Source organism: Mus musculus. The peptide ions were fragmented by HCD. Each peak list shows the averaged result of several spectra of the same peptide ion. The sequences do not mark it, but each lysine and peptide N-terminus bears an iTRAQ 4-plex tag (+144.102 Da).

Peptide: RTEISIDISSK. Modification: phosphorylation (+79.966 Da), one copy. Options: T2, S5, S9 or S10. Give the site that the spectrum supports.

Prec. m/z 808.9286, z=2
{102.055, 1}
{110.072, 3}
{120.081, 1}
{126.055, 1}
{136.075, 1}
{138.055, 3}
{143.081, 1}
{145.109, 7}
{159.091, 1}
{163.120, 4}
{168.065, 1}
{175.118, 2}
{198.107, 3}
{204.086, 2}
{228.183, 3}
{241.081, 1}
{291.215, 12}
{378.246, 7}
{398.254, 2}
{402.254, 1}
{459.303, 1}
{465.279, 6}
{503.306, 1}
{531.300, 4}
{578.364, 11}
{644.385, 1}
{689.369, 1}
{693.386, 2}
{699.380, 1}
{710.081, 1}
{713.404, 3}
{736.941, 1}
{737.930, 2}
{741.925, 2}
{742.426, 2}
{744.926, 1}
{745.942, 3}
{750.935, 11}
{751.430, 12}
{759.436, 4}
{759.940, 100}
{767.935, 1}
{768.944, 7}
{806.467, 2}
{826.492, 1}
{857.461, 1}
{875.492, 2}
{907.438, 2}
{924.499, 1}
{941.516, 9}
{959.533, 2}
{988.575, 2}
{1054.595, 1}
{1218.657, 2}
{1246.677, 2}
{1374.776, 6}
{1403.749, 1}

The answer is S5, corresponding to RTEIS[+79.9663]IDISSK. The ion evidence from b2 at 402.254, b3 at 531.300 and b4 at 644.385 matches a modified S5 and not a modification on T2. Take y3 at 465.279, y4 at 578.364 and y5 at 693.386: this evidence fits S5 and not S9. A modification at S5 accounts for y2 at 378.246, y3 at 465.279 and y4 at 578.364, whereas one at S10 does not.

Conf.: secure
Peak assignments: immonium E (102.055) | cleaved tag (145.109) | y1 (291.215) | y2 (378.246) | b2 (402.254) | y3 (465.279) | a3 (503.306) | b3 (531.300) | y4 (578.364) | b4 (644.385) | y5 (693.386) | b5-H3PO4 (713.404) | parent-H3PO4++ (759.940) | y6 (806.467) | b6-H3PO4 (826.492) | y7-H3PO4 (875.492) | b6-NH3 (907.438) | b7-H3PO4 (941.516) | y8-H3PO4 (988.575) | b8-H3PO4 (1054.595) | y10-H3PO4 (1218.657)